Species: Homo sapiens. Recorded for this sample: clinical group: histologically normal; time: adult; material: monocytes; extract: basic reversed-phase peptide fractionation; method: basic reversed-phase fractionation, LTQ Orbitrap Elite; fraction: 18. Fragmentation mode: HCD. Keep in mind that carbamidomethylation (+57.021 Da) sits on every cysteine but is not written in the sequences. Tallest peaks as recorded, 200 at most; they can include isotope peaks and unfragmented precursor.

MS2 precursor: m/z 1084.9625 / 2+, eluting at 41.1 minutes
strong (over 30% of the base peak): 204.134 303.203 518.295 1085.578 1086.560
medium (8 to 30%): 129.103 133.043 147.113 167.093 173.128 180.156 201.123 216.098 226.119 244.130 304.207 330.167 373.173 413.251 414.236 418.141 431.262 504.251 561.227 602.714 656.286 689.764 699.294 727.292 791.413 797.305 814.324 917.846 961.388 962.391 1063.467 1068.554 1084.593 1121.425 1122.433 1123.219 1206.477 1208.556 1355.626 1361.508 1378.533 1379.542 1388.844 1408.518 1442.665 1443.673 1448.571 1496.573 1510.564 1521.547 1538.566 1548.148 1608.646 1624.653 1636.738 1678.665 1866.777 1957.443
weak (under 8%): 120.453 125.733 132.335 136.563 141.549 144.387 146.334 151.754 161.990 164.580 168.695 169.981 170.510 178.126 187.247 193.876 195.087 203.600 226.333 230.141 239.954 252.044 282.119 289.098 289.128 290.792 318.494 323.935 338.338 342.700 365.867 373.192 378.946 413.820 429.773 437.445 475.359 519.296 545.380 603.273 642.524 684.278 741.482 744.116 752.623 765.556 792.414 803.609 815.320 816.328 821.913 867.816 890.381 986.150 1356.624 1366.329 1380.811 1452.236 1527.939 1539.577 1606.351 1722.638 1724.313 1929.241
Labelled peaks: 129.103: y1-H2O; 133.043: C(cam) immonium; 147.113: y1; 167.093: internal GH-CO; 173.128: internal IS-CO; 195.087: internal GH; 201.123: internal IS; 204.134: y2; 216.098: internal SQ; 226.119: b2-H2O; 244.130: b2; 282.119: internal GHS; 289.098: internal CQ; 303.203: y3; 304.207: y3 M+1; 373.173: b3; 413.251: y4-H2O; 414.236: y4-NH3; 418.141: internal CQE; 431.262: y4; 518.295: y5; 519.296: y5 M+1; 689.764: b11++; 699.294: a6; 727.292: b6; 791.413: y7; 792.414: y7 M+1; 814.324: b7; 815.320: b7 M+1; 816.328: b7 M+2; 890.381: y15-NH3++; 961.388: b8; 962.391: b8 M+1; 1121.425: b9; 1122.433: b9 M+1; 1208.556: y10; 1355.626: y11; 1356.624: y11 M+1; 1361.508: b11-NH3; 1378.533: b11; 1379.542: b11 M+1; 1442.665: y12; 1443.673: y12 M+1; 1510.564: a12; 1521.547: b12-NH3; 1538.566: b12; 1539.577: b12 M+1; 1636.738: y14
First choice: [Carbamyl]-SIECGHSFCQECISQVGK (99%)
Modifications: carbamylation on the N-terminus; Chemical formula: C87H137N27O32S3; Theoretical neutral mass: 2167.9085 Da; Error: +0.9 ppm; Intensity explained: 53%; From protein: E3 ubiquitin-protein ligase TRIM21 (TRIM21, P19474); Protein positions: 28-45; Organism: Homo sapiens; Measured neutral mass: 2167.910 Da